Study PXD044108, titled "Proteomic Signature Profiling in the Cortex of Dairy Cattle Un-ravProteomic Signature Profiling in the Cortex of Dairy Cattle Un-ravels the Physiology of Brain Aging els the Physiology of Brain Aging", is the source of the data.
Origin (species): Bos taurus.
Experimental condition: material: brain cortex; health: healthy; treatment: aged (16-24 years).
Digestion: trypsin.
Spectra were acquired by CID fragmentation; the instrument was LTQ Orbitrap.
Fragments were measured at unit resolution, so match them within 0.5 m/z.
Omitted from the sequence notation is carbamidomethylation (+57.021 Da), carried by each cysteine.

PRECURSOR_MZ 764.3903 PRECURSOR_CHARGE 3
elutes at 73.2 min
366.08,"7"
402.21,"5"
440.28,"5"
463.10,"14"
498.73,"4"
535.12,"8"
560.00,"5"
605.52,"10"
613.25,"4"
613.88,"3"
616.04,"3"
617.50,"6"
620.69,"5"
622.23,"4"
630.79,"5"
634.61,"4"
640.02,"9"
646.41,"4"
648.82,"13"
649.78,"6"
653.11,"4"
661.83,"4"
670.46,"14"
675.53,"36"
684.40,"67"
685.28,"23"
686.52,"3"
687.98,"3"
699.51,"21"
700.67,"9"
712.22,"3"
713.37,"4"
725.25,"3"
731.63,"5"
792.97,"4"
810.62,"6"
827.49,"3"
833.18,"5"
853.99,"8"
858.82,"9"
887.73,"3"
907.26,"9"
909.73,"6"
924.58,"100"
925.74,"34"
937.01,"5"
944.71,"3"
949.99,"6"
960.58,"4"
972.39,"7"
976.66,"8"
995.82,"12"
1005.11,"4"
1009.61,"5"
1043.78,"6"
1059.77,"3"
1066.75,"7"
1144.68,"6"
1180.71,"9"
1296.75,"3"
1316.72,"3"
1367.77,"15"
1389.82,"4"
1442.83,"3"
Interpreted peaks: 463.10 (y9^2) | 640.02 (b14-18^2 or y14-17^2) | 648.82 (b14^2 or y14^2) | 675.53 (b15-18^2) | 684.40 (b15^2) | 699.51 (y7) | 700.67 (y7 isotope) | 810.62 (y8-17) | 827.49 (y8) | 924.58 (y9) | 925.74 (y9 isotope) | 944.71 (b20^2) | 995.82 (y10) | 1066.75 (y11) | 1296.75 (b14) | 1367.77 (b15)
Putative IDs: {"AGHPPGSYTQASAAAPQPVVASAR": "90%"}
PTMs: none
Chemical formula: C99H155N31O32
Monoisotopic mass: 2290.1454 Da
Error: +1.6 ppm
Cleavages seen: 6 of 23
Source protein: Rabphilin-3A (RPH3A, Q06846)
Precursor neutral mass: 2290.149 Da